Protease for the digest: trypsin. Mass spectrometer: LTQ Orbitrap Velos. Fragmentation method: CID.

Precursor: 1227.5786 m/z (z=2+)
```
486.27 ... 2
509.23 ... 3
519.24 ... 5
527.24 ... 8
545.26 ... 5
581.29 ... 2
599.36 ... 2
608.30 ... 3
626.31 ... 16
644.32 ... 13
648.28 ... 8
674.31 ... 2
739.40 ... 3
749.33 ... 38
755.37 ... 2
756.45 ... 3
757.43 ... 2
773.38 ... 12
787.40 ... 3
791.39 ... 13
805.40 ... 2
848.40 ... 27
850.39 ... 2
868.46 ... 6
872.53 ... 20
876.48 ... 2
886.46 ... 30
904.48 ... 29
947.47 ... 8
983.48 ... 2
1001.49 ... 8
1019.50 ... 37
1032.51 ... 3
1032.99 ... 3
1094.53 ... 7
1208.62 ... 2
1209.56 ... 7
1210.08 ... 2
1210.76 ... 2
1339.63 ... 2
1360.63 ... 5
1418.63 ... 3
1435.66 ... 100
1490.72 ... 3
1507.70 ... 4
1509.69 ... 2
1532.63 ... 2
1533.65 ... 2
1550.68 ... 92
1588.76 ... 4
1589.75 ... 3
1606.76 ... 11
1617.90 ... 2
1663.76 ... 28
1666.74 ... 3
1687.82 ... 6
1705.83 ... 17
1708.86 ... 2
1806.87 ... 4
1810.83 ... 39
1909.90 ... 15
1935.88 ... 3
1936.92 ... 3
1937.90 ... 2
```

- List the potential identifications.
  GSAETVVFLDPEDFVVTEENEK, 0.99

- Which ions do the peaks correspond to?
  519.24 → y(4)
527.24 → b(6)-H2O
545.26 → b(6)
626.31 → b(7)-H2O
644.32 → b(7)
648.28 → y(5)
749.33 → y(6)
773.38 → b(8)-H2O
791.39 → b(8)
848.40 → y(7)
876.48 → a(9)
886.46 → b(9)-H2O
904.48 → b(9)
947.47 → y(8)
1001.49 → b(10)-H2O
1019.50 → b(10)
1094.53 → y(9)
1209.56 → y(10)
1360.63 → b(13)
1418.63 → y(12)-NH3
1435.66 → y(12)
1507.70 → b(14)
1533.65 → y(13)-NH3
1550.68 → y(13)
1606.76 → b(15)
1663.76 → y(14)
1687.82 → b(16)-H2O
1705.83 → b(16)
1806.87 → b(17)
1810.83 → y(15)
1909.90 → y(16)